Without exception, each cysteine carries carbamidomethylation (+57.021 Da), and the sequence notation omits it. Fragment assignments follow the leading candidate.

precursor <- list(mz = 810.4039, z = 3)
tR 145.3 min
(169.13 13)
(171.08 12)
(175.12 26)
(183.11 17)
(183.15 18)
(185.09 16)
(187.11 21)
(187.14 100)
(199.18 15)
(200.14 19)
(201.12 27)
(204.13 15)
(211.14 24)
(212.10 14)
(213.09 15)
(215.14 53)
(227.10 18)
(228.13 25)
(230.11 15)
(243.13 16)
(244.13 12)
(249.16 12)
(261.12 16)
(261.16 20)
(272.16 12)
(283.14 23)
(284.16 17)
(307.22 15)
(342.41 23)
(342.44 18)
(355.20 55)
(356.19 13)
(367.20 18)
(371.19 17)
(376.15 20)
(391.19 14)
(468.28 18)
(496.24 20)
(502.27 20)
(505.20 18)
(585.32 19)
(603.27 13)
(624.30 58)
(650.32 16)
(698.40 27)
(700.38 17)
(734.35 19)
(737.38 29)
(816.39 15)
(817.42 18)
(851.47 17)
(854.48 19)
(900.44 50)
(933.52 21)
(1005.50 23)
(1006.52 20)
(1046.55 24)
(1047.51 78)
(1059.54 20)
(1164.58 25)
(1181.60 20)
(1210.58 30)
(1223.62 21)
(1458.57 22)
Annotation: 187.14 (a2); 1047.51 (y8); 624.30 (y5); 355.20 (b4-H2O); 215.14 (b2); 900.44 (y7); 1210.58 (y9); 737.38 (y6); 1164.58 (y20++); 187.11 (y2-NH3); 496.24 (y4); 367.20 (y3); 468.28 (b5-H2O); 284.16 (b3-H2O); 371.19 (internal-LQE); 204.13 (y2); 356.19 (internal-LGNA); 272.16 (internal-LSA)
Assignment: TLSAIYSQLGNAYFYLQEYGK [firm]
Elemental formula: C114H165N25O34
Precursor error: -2.1 ppm
Explained intensity: 43%
Cleavages seen: 10 of 20
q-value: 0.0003
Species: Mytilus edulis

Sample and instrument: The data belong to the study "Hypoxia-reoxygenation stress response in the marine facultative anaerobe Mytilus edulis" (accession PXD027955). Sample species: Mytilus edulis. Recorded for this sample: material: digestive gland mitochondria; extract: phosphoprotein enrichment; treatment: hypoxia-reoxygenation (10 min anoxia, 15 min reoxygenation). The digest was prepared with trypsin. Note that the instrument was Q Exactive.